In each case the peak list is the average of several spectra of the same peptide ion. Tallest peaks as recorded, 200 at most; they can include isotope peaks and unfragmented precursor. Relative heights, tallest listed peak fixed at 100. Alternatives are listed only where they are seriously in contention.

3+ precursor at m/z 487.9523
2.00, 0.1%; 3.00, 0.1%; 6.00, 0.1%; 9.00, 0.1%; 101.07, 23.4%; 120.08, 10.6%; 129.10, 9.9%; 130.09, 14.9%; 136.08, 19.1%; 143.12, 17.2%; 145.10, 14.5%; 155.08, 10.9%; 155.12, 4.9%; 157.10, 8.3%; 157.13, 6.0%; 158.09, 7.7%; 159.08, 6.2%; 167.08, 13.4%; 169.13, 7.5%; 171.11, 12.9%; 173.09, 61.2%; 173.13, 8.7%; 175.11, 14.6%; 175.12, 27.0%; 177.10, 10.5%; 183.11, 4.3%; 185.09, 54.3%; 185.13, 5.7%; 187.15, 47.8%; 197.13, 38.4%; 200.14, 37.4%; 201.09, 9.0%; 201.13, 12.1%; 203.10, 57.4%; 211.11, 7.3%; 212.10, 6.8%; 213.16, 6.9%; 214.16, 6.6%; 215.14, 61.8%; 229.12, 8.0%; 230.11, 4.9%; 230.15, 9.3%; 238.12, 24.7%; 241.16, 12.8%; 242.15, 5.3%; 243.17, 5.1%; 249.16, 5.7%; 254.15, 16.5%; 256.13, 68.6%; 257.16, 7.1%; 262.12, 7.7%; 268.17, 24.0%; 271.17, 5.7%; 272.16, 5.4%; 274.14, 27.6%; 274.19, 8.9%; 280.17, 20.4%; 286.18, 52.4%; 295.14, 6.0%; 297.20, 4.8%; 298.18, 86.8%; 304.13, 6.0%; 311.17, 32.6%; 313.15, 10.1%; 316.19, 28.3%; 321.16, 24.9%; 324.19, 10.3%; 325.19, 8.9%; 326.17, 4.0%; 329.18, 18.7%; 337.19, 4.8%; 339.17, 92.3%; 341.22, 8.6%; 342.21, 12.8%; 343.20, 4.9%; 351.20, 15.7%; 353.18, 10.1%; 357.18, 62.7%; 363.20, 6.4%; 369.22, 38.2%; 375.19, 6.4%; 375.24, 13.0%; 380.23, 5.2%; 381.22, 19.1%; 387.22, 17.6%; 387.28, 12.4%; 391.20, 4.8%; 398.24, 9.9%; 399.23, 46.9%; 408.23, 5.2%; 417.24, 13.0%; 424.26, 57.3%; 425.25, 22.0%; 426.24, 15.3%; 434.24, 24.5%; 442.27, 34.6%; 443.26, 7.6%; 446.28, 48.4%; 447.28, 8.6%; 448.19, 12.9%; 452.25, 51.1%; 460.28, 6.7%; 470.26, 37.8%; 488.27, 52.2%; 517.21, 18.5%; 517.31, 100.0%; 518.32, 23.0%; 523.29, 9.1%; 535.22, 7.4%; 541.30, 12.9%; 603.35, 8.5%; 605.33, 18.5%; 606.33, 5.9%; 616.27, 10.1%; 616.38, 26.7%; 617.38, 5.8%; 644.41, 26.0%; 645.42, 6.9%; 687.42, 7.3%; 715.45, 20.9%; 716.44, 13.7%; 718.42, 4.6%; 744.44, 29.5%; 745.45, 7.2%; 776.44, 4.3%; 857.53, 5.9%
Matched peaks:
517.31 y5
424.26 b4-H2O
446.28 y4
200.14 a2
442.27 b4
311.17 b3-H2O
744.44 y8
175.12 y1
616.38 y6
101.07 a1
518.32 y5 13C
136.08 imm(Y)
329.18 b3
605.33 b5
254.15 internal-ATV-H2O
375.24 y3
274.19 y2
447.28 y4 13C
341.22 internal-LGAV
158.09 y1-NH3
687.42 y7
745.45 y8 13C
257.16 y2-NH3
857.53 y9
606.33 b5 13C
617.38 y6 13C
272.16 internal-ATV
242.15 internal-LGA
343.20 internal-VAAT
718.42 b6
Likeliest peptide: (+57.02)-AVTLYLGAVAATVR
ID confidence: 99%
Modified residues: carbamidomethylation on the N-terminus
Elemental formula: C66H112N18O19
Monoisotopic mass: 1460.8351 Da
Matched intensity: 26%
Backbone bonds with an ion: 11 of 13
Protein's organism: Escherichia coli
Residues whose order the peaks leave open: A1-T3

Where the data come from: This sample is of Escherichia coli origin. Fragmentation type: HCD.